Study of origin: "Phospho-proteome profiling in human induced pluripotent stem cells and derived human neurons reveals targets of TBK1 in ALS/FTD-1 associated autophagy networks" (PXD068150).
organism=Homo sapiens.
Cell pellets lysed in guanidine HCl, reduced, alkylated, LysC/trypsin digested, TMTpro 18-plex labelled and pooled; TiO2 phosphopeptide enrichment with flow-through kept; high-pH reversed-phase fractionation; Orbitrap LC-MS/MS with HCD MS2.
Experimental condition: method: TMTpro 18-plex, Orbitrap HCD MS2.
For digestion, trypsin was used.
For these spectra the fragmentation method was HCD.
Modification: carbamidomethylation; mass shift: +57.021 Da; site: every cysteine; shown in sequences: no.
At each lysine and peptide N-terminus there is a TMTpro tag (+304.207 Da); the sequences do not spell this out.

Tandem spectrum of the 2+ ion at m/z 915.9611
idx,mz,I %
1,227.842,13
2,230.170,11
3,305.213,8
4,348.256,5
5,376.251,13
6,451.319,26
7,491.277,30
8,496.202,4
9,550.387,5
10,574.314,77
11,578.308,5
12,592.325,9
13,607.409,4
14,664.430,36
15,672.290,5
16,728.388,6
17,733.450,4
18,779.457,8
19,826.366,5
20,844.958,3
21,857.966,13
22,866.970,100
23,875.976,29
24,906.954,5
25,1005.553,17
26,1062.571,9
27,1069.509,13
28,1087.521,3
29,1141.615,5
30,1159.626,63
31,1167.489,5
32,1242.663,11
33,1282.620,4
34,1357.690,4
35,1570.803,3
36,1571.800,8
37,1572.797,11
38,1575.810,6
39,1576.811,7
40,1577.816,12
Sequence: ADT[+79.9663]PGPEDGGVK, probability 99%
PTMs: phosphorylation on T3 | Elemental formula: C63[13C]14H126N15[15N]4O29P | Calculated monoisotopic mass: 1829.9058 Da | Protein: Histone-lysine N-methyltransferase 2D (KMT2D, O14686) | Position in protein: 1841-1852
Fragment ions: y1 451.319 | y2 550.387 | y3 607.409 | y4 664.430 | y5 779.457 | y7 1005.553 | y8 1062.571 | y9 1159.626 | b1 376.251 | b2 491.277 | b3 672.290 | b5 826.366 | b8 1167.489 | y9-H2O 1141.615 | y10-H3PO4 1242.663 | y11-H3PO4 1357.690 | b3-H3PO4 574.314 | b5-H3PO4 728.388 | b8-H3PO4 1069.509 | b11-H3PO4 1282.620 | a1 348.256 | parent-H3PO4 2+ 866.970 | parent-H2O 2+ 906.954 | int. PGPED 496.202 | tag ion 305.213